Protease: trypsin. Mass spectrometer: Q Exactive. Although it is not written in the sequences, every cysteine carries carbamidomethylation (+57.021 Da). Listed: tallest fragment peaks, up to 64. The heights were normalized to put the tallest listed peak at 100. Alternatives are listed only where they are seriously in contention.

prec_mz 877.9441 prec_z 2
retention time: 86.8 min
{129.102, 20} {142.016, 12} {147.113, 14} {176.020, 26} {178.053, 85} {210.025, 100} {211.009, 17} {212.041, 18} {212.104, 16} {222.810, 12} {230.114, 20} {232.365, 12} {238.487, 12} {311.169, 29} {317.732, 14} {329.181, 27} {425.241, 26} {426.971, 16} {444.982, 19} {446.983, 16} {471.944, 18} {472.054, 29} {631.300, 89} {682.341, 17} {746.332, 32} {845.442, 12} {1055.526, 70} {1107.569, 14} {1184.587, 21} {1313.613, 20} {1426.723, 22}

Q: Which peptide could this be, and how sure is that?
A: QTVIEEPVIDPNSGEK [0.99]

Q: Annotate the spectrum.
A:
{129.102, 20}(y1-H2O) {142.016, 12}(?) {147.113, 14}(y1) {176.020, 26}(?) {178.053, 85}(?) {210.025, 100}(?) {211.009, 17}(?) {212.041, 18}(?) {212.104, 16}(b2-H2O) {222.810, 12}(?) {230.114, 20}(b2) {232.365, 12}(?) {238.487, 12}(?) {311.169, 29}(b3-H2O) {317.732, 14}(?) {329.181, 27}(b3) {425.241, 26}(b4-NH3) {426.971, 16}(?) {444.982, 19}(?) {446.983, 16}(?) {471.944, 18}(?) {472.054, 29}(?) {631.300, 89}(y6) {682.341, 17}(b6-H2O) {746.332, 32}(y7) {845.442, 12}(?) {1055.526, 70}(y10) {1107.569, 14}(b10-NH3) {1184.587, 21}(y11) {1313.613, 20}(y12) {1426.723, 22}(y13)

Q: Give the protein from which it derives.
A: V-type proton ATPase subunit a3 (VHA-a3, Q8W4S4), residues 222 to 237 (not unique: other genes encoding it, 3).

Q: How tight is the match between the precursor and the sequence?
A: The error is +0.1 ppm relative to the theoretical m/z of 877.9440.